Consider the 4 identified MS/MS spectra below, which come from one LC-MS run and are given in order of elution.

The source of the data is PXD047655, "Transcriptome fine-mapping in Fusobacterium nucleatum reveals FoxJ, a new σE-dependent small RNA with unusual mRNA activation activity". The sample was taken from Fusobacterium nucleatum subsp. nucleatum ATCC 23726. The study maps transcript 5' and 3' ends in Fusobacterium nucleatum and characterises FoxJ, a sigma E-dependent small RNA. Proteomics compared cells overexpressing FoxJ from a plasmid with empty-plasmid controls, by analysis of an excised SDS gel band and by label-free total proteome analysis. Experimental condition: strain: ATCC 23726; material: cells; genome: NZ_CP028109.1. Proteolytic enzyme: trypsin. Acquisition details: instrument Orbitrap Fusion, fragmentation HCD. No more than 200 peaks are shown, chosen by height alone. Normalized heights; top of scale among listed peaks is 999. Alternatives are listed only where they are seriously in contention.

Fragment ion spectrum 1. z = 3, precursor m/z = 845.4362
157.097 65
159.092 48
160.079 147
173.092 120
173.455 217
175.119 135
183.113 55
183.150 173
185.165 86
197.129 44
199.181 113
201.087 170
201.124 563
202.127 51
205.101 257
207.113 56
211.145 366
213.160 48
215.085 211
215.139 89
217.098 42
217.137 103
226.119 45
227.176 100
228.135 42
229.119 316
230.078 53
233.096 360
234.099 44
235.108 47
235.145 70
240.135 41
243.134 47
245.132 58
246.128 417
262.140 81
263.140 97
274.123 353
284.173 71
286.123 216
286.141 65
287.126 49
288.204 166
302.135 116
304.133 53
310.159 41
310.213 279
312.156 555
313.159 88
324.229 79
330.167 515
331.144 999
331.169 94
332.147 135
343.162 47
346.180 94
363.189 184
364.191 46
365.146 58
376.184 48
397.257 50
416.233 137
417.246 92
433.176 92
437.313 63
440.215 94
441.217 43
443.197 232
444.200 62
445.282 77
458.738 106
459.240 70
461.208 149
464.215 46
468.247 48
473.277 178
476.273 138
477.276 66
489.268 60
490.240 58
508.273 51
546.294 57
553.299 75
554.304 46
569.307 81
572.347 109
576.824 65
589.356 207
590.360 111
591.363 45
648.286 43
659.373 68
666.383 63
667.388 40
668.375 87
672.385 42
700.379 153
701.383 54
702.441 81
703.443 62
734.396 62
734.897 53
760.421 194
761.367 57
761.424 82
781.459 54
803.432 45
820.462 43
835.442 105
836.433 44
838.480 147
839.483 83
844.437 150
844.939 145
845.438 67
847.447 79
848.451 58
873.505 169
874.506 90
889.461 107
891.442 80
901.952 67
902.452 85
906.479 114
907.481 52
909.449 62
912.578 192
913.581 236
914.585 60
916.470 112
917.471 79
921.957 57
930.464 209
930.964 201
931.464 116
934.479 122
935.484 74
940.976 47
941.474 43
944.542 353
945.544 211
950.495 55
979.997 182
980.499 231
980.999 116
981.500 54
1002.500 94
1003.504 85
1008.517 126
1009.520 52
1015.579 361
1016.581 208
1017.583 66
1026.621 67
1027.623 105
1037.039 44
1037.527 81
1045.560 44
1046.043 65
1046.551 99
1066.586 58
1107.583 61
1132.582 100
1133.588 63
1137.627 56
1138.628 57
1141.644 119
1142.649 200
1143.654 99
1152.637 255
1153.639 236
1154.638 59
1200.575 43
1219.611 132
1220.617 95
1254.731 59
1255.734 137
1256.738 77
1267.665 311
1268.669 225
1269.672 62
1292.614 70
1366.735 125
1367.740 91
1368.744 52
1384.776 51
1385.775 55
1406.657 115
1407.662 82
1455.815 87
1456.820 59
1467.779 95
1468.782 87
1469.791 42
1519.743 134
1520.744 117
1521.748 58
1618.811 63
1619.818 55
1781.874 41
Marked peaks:
y5: 648.286
y6 +L: 761.367
y7 +K: 889.461
y9 +GV: 1045.560
y10 +S: 1132.582
y11 +C[+57.0215]: 1292.614
y12 +N: 1406.657
y13 +L: 1519.743
y14 +V: 1618.811
y15 +Y: 1781.874
y15++: 891.442
y16++ +V: 940.976
y18++ +PL: 1046.043
b2 +C[+57.0215]L: 274.123
b3 +G: 331.144
y18-H2O++: 1037.039
y18-NH3++: 1037.527
a2: 246.128
precursor+++: 845.438
b3 iso1: 332.147
y16++ iso1: 941.474
y18++ iso1: 1046.551
y10 iso1: 1133.588
y12 iso1: 1407.662
y13 iso1: 1520.744
y13 iso2: 1521.748
y14 iso1: 1619.818
Possible peptides:
#1 C[+57.0215]LGIPLVYVLNC[+57.0215]SGVKLDEQEK [90%]

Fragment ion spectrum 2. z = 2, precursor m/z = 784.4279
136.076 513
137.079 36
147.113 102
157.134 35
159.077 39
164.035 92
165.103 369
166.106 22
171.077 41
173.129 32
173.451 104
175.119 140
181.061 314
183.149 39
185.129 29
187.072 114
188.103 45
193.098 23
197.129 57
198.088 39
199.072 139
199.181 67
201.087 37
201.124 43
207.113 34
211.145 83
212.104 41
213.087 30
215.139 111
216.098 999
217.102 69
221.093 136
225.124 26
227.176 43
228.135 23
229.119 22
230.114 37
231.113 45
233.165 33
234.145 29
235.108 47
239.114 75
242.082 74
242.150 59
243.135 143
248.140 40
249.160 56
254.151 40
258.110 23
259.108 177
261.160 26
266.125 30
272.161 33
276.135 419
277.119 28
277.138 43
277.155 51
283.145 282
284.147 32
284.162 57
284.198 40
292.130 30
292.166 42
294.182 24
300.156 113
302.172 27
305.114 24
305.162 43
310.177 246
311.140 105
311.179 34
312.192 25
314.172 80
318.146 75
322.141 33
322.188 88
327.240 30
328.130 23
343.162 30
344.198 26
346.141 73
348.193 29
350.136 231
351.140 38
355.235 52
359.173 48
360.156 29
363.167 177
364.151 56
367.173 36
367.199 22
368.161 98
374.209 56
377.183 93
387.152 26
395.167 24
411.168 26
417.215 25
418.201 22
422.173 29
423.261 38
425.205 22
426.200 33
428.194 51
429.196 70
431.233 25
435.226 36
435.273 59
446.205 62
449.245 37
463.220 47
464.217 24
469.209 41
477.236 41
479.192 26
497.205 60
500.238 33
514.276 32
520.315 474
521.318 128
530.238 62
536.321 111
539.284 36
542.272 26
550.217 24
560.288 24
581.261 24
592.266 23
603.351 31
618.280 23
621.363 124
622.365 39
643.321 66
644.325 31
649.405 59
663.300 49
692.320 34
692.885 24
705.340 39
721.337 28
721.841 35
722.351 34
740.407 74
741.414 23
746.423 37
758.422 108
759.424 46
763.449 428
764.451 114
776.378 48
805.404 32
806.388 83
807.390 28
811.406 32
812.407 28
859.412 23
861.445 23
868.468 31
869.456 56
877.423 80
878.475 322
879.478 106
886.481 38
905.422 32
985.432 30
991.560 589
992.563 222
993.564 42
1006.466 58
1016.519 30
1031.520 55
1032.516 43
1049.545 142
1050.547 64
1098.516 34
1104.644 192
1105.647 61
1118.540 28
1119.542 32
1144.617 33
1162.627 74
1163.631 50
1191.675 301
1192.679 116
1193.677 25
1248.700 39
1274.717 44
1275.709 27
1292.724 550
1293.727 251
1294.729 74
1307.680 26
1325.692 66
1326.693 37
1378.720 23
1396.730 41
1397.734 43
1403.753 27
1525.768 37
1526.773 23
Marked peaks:
y1 +R: 175.119
y2 +F: 322.188
y3 +I: 435.273
y4 +T: 536.321
y5 +L: 649.405
y6 +N: 763.449
y7 +D: 878.475
y8 +L: 991.560
y9 +I: 1104.644
y10 +S: 1191.675
y11 +T: 1292.724
b2 +FQ: 276.135
b3 +T: 377.183
b4 +S: 464.217
b7 +ILD: 805.404
y2-NH3: 305.162
y6-NH3: 746.423
y7-NH3: 861.445
y11-H2O: 1274.717
y12-NH3: 1403.753
b2-NH3: 259.108
b3-H2O: 359.173
b3-NH3: 360.156
b4-H2O: 446.205
a2: 248.140
internal-TSI-H2O: 284.162
internal-TSI: 302.172
internal-LDN: 343.162
b2 iso1: 277.138
y6 iso1: 764.451
y7 iso1: 879.478
y8 iso1: 992.563
y8 iso2: 993.564
y9 iso1: 1105.647
y10 iso1: 1192.679
y10 iso2: 1193.677
y11 iso1: 1293.727
y11 iso2: 1294.729
Possible peptides:
#1 FQTSILDNLTIFR [99%]
Probably mixed in: SQFYGEIEAYLYQHTPLYK [z=3] - y1 147.113, b2 216.098, y2 310.177, b3 363.167, y3 423.261, y4 520.315, y5 621.363, y6 758.422, y7 886.481, y8 1049.545, y9 1162.627, y10 1325.692, y11 1396.730, y12 1525.768

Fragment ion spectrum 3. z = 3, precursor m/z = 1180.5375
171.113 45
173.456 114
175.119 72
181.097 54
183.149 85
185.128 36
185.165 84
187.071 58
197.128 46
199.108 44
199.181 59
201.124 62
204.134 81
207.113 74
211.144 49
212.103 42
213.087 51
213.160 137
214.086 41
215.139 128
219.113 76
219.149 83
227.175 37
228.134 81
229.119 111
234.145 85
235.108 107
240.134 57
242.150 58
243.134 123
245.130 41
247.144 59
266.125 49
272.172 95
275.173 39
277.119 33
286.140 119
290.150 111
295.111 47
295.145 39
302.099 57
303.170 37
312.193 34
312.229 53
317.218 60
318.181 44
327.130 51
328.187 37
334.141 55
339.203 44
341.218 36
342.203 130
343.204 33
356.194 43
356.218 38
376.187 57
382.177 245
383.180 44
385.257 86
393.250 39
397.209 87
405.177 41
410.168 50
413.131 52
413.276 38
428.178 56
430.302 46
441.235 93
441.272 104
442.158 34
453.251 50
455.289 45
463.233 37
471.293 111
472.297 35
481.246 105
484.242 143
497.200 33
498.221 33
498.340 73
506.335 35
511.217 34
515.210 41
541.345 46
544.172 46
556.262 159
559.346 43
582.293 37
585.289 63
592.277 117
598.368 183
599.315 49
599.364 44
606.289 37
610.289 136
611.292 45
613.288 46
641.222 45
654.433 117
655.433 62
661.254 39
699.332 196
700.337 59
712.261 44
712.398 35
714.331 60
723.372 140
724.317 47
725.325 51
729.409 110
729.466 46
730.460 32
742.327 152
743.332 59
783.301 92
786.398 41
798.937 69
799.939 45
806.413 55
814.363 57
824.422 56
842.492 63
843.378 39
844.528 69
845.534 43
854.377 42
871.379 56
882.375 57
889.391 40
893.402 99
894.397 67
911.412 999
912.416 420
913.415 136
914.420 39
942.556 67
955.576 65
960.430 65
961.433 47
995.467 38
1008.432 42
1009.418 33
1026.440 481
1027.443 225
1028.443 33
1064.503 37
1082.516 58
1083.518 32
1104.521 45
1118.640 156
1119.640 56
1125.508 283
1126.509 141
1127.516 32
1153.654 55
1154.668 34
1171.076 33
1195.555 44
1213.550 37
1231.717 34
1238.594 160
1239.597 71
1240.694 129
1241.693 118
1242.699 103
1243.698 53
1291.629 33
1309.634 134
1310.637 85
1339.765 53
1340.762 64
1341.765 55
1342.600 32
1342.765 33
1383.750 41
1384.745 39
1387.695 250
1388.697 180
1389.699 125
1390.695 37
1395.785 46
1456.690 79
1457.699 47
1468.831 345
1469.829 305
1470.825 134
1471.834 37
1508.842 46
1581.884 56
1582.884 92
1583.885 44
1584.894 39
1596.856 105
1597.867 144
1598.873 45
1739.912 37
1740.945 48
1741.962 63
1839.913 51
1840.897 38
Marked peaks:
y2 +SK: 234.145
y3 +Y: 397.209
y3++: 199.108
y4 +S: 484.242
y5 +T: 585.289
y6 +N: 699.332
y7 +D: 814.363
y8 +P: 911.412
y9 +D: 1026.440
y10 +V: 1125.508
y11 +L: 1238.594
y12 +A: 1309.634
y13 +F: 1456.690
b2 +SF: 235.108
b3 +F: 382.177
b4 +V: 481.246
b5 +E: 610.289
b6 +I: 723.372
b7 +T: 824.422
b10 +GNS: 1082.516
b11 +M: 1213.550
b12 +E: 1342.600
y8-H2O: 893.402
y9-H2O: 1008.432
y9-NH3: 1009.418
y12-H2O: 1291.629
b4-H2O: 463.233
b5-H2O: 592.277
b7-H2O: 806.413
b10-H2O: 1064.503
b11-H2O: 1195.555
a2: 207.113
a4: 453.251
a5: 582.293
internal-EDG: 302.099
internal-PTL: 312.193
internal-PDN: 327.130
internal-LVD: 328.187
internal-GEF: 334.141
internal-VEI: 342.203
internal-FVE: 376.187
internal-GEFA: 405.177
internal-PDNT: 428.178
internal-EPTL: 441.235
internal-DPDN: 442.158
internal-PDNTS: 515.210
internal-PTLED: 556.262
internal-PTLEDG: 613.288
internal-VEI iso1: 343.204
b3 iso1: 383.180
b5 iso1: 611.292
y6 iso1: 700.337
y8 iso1: 912.416
y8 iso2: 913.415
y8 iso3: 914.420
y9 iso1: 1027.443
y9 iso2: 1028.443
b10 iso1: 1083.518
y10 iso1: 1126.509
y10 iso2: 1127.516
y11 iso1: 1239.597
y12 iso1: 1310.637
y13 iso1: 1457.699
Possible peptides:
#1 SFFVEITGNSMEPTLEDGEFALVDPDNTSYSK [99%]

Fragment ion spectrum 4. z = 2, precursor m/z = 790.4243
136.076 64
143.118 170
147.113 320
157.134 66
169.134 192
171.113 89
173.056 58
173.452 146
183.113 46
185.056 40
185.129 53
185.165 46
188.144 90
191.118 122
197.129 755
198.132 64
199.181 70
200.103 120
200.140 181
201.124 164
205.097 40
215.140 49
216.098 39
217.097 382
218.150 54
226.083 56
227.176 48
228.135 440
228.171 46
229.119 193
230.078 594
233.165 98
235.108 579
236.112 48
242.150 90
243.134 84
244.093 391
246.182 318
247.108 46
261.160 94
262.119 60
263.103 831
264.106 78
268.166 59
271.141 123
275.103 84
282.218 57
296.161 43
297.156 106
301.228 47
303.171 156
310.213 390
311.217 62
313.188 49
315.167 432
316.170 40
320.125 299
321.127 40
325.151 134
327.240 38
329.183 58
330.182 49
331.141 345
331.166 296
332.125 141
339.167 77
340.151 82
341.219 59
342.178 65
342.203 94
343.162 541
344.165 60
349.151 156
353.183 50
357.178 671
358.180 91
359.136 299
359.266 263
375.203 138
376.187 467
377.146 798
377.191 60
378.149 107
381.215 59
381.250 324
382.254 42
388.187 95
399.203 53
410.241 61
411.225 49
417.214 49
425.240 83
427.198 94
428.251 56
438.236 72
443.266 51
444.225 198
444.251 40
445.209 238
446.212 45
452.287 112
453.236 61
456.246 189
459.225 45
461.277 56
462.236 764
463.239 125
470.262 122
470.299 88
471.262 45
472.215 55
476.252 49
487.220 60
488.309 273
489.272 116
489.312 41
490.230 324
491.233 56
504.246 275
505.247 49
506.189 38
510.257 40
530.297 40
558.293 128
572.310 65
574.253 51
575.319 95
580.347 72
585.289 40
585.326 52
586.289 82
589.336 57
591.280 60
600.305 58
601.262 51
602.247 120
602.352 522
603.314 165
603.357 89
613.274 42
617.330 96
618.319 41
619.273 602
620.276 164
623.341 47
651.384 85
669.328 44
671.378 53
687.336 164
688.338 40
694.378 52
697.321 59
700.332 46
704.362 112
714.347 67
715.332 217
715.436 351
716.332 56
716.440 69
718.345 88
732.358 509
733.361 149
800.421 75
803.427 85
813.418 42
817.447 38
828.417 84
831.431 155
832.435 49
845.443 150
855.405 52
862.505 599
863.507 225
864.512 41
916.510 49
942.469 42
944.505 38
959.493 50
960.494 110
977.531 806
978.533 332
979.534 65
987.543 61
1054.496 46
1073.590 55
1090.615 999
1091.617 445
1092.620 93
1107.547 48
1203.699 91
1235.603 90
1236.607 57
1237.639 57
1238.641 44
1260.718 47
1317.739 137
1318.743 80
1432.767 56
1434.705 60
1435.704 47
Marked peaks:
y1 +K: 147.113
y2 +V: 246.182
y3 +I: 359.266
y4 +E: 488.309
y5 +N: 602.352
y6 +L: 715.436
y7 +F: 862.505
y8 +D: 977.531
y8++: 489.272
y9 +L: 1090.615
y10 +I: 1203.699
y11 +G: 1260.718
y12 +G: 1317.739
y13 +D: 1432.767
b2 +FD: 263.103
b3 +G: 320.125
b4 +G: 377.146
b5 +I: 490.230
b6 +L: 603.314
b7 +D: 718.345
y2-H2O: 228.171
y4-H2O: 470.299
y5-NH3: 585.326
y9-NH3: 1073.590
b4-H2O: 359.136
b5-H2O: 472.215
b7-H2O: 700.332
a2: 235.108
a4: 349.151
a5: 462.236
a6: 575.319
internal-GGI: 228.135
internal-DGG: 230.078
internal-LNE-H2O: 339.167
internal-GGIL: 341.219
internal-ILD: 342.203
internal-DGGI: 343.162
internal-LNE: 357.178
internal-FLN: 375.203
internal-LDF: 376.187
internal-NEIV: 456.246
internal-LNEI: 470.262
internal-FLNE: 504.246
a2 iso1: 236.112
b2 iso1: 264.106
b3 iso1: 321.127
internal-DGGI iso1: 344.165
internal-LNE iso1: 358.180
internal-LDF iso1: 377.191
b4 iso1: 378.149
a5 iso1: 463.239
internal-LNEI iso1: 471.262
y4 iso1: 489.312
b5 iso1: 491.233
internal-FLNE iso1: 505.247
y5 iso1: 603.357
y6 iso1: 716.440
y7 iso1: 863.507
y7 iso2: 864.512
y8 iso1: 978.533
y8 iso2: 979.534
y9 iso1: 1091.617
y9 iso2: 1092.620
y12 iso1: 1318.743
Possible peptides:
#1 FDGGILDFLNEIVK [99%]